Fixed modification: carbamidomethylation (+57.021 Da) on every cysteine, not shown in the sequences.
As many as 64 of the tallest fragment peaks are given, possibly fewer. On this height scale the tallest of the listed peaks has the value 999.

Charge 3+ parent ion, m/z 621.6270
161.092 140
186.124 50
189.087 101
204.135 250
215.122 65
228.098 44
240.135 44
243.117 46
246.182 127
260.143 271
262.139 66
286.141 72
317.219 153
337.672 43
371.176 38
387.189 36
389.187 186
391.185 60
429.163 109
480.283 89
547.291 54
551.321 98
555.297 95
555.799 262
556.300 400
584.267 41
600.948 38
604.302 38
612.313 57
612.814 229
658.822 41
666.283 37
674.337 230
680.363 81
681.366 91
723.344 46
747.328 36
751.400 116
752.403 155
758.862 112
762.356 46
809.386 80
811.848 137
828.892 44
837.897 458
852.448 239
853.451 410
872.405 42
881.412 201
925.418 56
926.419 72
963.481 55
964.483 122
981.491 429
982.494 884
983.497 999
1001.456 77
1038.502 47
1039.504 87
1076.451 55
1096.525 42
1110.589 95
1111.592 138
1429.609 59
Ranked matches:
#1 TSGTAEERDEIPSEDVK | 99%
Mods: none
Elemental formula: C75H123N21O34
Intensity explained: 19%
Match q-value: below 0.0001
Order not shown by the fragments: E7-E10, P12-D15, V16-K17
Peak annotations:
mz,ion
161.092,a2
189.087,b2
228.098,b3-H2O
246.182,y2
337.672,y6²⁺
658.822,y11²⁺
674.337,y6
723.344,y12²⁺
758.862,y13²⁺
809.386,y14²⁺
828.892,y15-H2O²⁺
837.897,y15²⁺
872.405,y16-H2O²⁺
881.412,y16²⁺
1076.451,b10
Looks chimeric with: MKETAEAYLGK, 2+, precursor 620.82. Ions: y2 204.135, b2 260.143, y3 317.219, b3 389.187, y4 480.283, y5 551.321, y6 680.363, y7 751.400, y8 852.448, y9 981.491

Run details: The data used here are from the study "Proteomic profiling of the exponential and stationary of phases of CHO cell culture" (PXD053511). The sample was taken from Cricetulus griseus. Sample conditions: strain: CHO-K1GS (non-antibody producing); material: cell pellet; medium: CD FortiCHO with 4 mM L-glutamine; treatment: cycloheximide before harvest; dose: 100 µg/ml for 5 min; time: 96 h (exponential phase). Proteolysis: trypsin. The instrument in this experiment was Orbitrap Eclipse; ions were fragmented by HCD.